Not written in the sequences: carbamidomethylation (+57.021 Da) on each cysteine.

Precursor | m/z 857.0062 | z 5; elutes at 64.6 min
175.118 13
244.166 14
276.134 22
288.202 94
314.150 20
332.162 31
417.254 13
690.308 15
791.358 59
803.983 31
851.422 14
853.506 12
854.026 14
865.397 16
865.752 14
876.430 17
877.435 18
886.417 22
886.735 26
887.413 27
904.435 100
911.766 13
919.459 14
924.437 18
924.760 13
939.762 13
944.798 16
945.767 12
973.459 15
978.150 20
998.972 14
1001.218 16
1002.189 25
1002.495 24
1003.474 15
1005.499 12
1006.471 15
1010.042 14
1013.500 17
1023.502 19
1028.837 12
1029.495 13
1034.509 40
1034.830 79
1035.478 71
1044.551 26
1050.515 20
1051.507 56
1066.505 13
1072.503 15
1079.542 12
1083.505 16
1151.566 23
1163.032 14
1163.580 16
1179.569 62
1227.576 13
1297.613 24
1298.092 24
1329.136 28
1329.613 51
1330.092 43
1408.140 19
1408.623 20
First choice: FRCPETLFQPSFIGM[+15.9949]ESAGIHETTYNSIMKCDIDIR picked at isotope +1
Reliability: 0.45
Other possibilities: FRCPETLFQPSFIGM[+15.9949]ESAGIHETTYN[+0.9840]SIMKCDIDIR, 0.30
A deamidated peptide is hard to tell from a heavier isotope of the unmodified one.
Ion assignments under the best match: 175.12 = y1; 288.20 = y2; 314.15 = int. PSF-H2O; 332.16 = int. PSF; 690.31 = b5; 791.36 = b6; 886.42 = y23+++; 887.41 = b7-NH3; 904.44 = b7; 919.46 = y7; 1050.52 = y8; 1051.51 = b8; 1083.51 = y18++; 1151.57 = a9; 1163.58 = y9; 1179.57 = b9

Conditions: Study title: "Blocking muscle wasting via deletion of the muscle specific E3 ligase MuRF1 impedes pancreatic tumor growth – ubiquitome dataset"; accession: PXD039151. Sample species: Mus musculus. The protein sample was treated with trypsin for digestion. Spectra were recorded on Orbitrap Fusion Lumos using HCD fragmentation.